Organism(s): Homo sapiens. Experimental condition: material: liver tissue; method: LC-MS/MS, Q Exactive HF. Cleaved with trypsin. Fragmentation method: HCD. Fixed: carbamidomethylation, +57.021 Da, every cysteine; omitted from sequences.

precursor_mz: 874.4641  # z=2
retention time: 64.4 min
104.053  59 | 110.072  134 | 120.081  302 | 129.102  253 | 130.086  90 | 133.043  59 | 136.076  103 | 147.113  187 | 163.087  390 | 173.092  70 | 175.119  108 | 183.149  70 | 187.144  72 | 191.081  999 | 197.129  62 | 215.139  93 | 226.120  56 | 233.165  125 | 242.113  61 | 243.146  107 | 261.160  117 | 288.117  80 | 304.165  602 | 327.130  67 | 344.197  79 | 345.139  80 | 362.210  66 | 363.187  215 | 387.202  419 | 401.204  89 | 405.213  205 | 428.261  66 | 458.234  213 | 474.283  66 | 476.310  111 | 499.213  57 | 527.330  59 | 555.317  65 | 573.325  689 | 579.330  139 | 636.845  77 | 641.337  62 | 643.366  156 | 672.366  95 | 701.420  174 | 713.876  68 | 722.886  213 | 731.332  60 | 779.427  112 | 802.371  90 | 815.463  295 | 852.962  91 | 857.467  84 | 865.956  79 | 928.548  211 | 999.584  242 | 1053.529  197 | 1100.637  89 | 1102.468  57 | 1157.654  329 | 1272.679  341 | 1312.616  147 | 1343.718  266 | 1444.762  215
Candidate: (+43.01)-FLTADGTAINKPLSEK
Confidence: confident
Not ruled out: -
Modifications: carbamylation on the N-terminus | Chemical formula: C77H126N20O26 | Calculated mass: 1746.9152 Da | Precursor error: -0.9 ppm | Bonds covered: 12 of 15 | Taxon: Homo sapiens | Precursor neutral mass: 1746.914 Da
Identified fragments:
* 120.081 = Imm-F
* 129.102 = y1-H2O+
* 130.086 = y1-NH3+
* 147.113 = y1+
* 163.087 = a1+
* 173.092 = TA internal
* 187.144 = LT-CO internal
* 191.081 = b1+
* 197.129 = LT-H2O internal
* 215.139 = LT internal
* 243.146 = NK internal
* 288.117 = TAD internal
* 304.165 = b2+
* 345.139 = TADG internal
* 363.187 = y3+
* 387.202 = b3-H2O+
* 401.204 = LTAD internal
* 405.213 = b3+
* 555.317 = y5-H2O+
* 573.325 = y5+
* 579.330 = y11++
* 672.366 = y13++
* 701.420 = y6+
* 713.876 = y14-H2O++
* 722.886 = y14++
* 731.332 = b7-H2O+
* 779.427 = y15++
* 802.371 = b8-H2O+
* 815.463 = y7+
* 865.956 = p-NH3++
* 928.548 = y8+
* 999.584 = y9+
* 1100.637 = y10+
* 1157.654 = y11+
* 1343.718 = y13+
* 1444.762 = y14+